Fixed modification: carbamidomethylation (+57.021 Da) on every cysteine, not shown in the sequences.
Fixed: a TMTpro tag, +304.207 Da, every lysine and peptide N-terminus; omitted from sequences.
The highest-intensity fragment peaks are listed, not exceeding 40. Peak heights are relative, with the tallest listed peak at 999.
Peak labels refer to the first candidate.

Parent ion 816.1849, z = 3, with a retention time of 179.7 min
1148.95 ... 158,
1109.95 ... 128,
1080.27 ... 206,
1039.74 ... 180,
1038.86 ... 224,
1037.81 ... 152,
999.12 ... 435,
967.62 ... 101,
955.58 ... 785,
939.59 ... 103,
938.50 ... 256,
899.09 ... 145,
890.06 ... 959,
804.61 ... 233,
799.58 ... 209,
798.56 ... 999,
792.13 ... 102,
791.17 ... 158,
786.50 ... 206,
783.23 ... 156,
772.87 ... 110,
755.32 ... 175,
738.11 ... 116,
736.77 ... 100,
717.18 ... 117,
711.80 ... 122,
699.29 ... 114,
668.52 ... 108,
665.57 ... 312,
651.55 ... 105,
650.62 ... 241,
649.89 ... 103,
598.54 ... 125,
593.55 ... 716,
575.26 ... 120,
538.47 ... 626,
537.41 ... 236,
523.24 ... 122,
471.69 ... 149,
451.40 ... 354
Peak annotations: 451.40 (y1 +K), 538.47 (y2 +S), 938.50 (y5 +TWL), 1148.95 (y7 +PL), 593.55 (b8^2+), 649.89 (b9^2+ +L), 755.32 (b11^2+ +PL), 955.58 (b14^2+ +TWL), 939.59 (y5 M+1)
First choice: LIVPTIMLLPLTWLSK - 0.90
Calculated monoisotopic mass: 2445.5294 Da
Matched intensity: 33%
Bonds covered: 5 of 15
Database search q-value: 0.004
Neutral mass: 2445.533 Da
Order not shown by the fragments: L1-L8, P10-L11, T12-L14

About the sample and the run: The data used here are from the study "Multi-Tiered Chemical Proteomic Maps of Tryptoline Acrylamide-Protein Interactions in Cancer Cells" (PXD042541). Taxonomy: Homo sapiens. Conditions of this sample: strain: Ramos; material: cells. Cleavage enzyme: trypsin. Fragment ions were generated by CID. Fragment tolerance: 0.5 m/z.